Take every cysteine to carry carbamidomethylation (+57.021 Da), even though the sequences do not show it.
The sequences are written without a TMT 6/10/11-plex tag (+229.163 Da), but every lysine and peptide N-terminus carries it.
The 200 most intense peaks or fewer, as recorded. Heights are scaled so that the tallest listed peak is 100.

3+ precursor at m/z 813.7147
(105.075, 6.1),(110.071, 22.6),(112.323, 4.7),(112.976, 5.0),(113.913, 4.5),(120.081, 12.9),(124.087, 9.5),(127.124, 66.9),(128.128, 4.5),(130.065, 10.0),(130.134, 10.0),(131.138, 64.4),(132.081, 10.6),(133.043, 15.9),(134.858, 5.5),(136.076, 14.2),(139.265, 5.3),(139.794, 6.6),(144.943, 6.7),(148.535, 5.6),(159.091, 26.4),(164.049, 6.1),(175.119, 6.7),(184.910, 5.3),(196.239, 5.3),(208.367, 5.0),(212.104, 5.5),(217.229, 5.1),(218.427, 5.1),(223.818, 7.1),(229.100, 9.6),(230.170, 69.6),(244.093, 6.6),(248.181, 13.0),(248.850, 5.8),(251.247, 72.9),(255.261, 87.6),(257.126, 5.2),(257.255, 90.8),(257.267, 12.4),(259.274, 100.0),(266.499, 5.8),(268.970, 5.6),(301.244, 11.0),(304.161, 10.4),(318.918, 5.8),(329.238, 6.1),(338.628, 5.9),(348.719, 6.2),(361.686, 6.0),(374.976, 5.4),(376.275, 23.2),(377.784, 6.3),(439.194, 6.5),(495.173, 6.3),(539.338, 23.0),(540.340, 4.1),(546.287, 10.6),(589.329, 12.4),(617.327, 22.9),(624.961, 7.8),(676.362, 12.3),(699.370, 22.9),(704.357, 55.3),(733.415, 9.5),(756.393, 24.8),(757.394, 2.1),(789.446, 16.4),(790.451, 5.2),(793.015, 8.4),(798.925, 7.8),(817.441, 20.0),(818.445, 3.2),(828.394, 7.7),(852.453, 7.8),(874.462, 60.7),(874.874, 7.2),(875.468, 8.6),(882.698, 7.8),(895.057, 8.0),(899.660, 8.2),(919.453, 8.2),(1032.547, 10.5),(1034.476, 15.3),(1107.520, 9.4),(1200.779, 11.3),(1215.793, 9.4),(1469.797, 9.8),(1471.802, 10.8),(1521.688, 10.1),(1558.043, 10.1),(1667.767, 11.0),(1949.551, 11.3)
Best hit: VGCASIGWGGCADYGCYK
Estimated probability: 0.99
Mods: only the fixed ones
Elemental formula: C100[13C]8H161N25[15N]2O31S3
Explained intensity: 44%
Bonds covered: 12 of 17
Precursor neutral mass: 2438.122 Da
Cleavage: one end was not made by the enzyme
Residues whose order the peaks leave open: G2-C3, W8-A12
Peaks accounted for: 127.12: reporter; 128.13: reporter; 130.13: reporter; 131.14: reporter; 133.04: imm C(cam); 136.08: imm Y; 159.09: imm W; 230.17: whole tag; 301.24: a1+; 329.24: b1+; 376.28: y1+; 539.34: y2+; 540.34: y2+ iso1; 546.29: b3+; 589.33: a4+; 617.33: b4+; 676.36: a5+; 699.37: y3+; 704.36: b5+; 756.39: y4+; 757.39: y4+ iso1; 789.45: a6+; 790.45: a6+ iso1; 817.44: b6+; 818.45: b6+ iso1; 874.46: b7+; 875.47: b7+ iso1; 919.45: y5+; 1034.48: y6+

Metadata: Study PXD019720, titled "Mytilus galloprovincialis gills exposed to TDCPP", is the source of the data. The biological material was derived from Mytilus galloprovincialis. Experimental condition: run type: fraction series; material: gills; mixed conditions: control, solvent control (acetone) and TDCPP 10 µg/L at 7 and 28 days; extract: high pH reversed-phase peptide fraction; fraction: fraction 6. Peptides were produced with trypsin as the protease. Instrument used: LTQ Orbitrap Elite.